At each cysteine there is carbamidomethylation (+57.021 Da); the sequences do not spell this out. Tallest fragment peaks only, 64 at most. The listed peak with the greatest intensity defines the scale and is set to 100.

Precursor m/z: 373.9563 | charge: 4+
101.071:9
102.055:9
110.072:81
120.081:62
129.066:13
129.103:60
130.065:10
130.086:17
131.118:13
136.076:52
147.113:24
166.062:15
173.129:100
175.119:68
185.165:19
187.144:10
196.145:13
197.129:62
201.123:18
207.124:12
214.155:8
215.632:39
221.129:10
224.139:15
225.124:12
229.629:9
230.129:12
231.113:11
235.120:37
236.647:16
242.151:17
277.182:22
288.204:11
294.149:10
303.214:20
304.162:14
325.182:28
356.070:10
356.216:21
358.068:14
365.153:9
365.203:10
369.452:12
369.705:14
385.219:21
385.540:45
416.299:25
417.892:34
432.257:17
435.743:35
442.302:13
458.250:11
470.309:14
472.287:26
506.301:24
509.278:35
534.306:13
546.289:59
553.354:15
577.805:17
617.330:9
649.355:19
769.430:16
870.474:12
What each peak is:
175.119,y1
303.214,y2
416.299,y3
553.354,y4
277.182,y4^2
769.430,y6
385.219,y6^2
870.474,y7
435.743,y7^2
509.278,y8^2
577.805,y9^2
385.540,y9^3
417.892,y10^3
242.151,b2
617.330,y10-H2O^2
224.139,b2-H2O
225.124,b2-NH3
458.250,b4-H2O
229.629,b4-H2O^2
101.071,a1
214.155,a2
369.452,parent-H2O^4
369.705,parent-NH3^4
207.124,int PH-CO
235.120,int PH
102.055,imm(E)
110.072,imm(H)
120.081,imm(F)
Interpretation: QLPHFTSEHIKR
Posterior probability: 0.99
Alternative assignments: none
PTMs: none
Calculated mass: 1491.7946 Da
Mass error: +1.0 ppm
Matched intensity: 45%
Cleavages seen: 9 of 11
Protein match: U5 small nuclear ribonucleoprotein 200 kDa helicase (Snrnp200, Q6P4T2)
Protein positions: 1962-1973
Measured neutral mass: 1491.796 Da

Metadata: Derived from Mus musculus. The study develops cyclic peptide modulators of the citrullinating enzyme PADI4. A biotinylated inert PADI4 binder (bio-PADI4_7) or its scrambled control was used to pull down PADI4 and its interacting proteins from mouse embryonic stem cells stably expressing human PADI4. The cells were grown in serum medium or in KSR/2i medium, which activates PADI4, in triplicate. Recorded for this sample: strain: E14 mouse embryonic stem cells; material: cell lysate; genotype: stable expression of human PADI4; extract: cyclic peptide pull-down. Peptides were produced with trypsin as the protease. The spectra come from Q Exactive, and fragmentation was by HCD.